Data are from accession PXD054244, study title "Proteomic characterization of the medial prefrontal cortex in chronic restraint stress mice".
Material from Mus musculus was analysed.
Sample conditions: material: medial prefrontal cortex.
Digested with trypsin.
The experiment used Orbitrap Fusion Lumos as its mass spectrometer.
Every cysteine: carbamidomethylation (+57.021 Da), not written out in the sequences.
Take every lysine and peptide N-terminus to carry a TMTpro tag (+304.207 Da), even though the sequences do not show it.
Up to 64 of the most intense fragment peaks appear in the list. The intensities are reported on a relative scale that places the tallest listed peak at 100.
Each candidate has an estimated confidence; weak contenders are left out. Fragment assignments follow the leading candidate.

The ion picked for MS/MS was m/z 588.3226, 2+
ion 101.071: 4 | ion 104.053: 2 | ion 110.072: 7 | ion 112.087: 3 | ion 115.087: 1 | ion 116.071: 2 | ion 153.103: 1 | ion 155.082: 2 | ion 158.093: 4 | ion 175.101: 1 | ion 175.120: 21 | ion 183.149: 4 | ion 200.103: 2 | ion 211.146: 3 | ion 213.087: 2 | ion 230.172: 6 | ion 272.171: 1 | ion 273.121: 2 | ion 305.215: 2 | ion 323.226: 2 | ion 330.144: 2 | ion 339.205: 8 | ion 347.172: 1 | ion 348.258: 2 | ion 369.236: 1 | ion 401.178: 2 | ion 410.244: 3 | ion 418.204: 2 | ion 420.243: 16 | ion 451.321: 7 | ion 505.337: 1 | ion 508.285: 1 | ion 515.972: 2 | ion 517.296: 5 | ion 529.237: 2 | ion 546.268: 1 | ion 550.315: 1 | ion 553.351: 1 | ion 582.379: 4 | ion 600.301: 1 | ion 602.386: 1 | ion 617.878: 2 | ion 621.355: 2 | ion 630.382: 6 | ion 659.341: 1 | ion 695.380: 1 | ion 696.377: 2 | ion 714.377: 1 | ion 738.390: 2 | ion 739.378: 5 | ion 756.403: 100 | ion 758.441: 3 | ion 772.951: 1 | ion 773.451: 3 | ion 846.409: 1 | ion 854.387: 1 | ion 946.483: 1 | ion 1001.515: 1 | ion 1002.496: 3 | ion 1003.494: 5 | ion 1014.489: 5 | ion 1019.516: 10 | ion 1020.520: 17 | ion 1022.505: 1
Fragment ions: y7 756.403, y1 175.120, b1 420.243, int(PLQ) 339.205, b3 630.382, y7-17 739.378, b2 517.296, int(PL-28) 183.149, y1-17 158.093, immonium Q 101.071, int(PLQA) 410.244, b4 758.441, immonium R-17 112.087, int(PL) 211.146, y7-18 738.390, tag ion 305.215, y3-17 330.144, y4-17 401.178, y4 418.204, y2-17 273.121, y5-17 529.237, int(QA) 200.103, a3 602.386, y3 347.172, b7 1001.515, y6 659.341, y5 546.268
Top hit: DPLQAGDR (confidence 0.99)
Precursor mass error: +3.4 ppm
Share of listed intensity explained: 66%
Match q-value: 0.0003
Taxon: Mus musculus
Observed mass: 1174.631 Da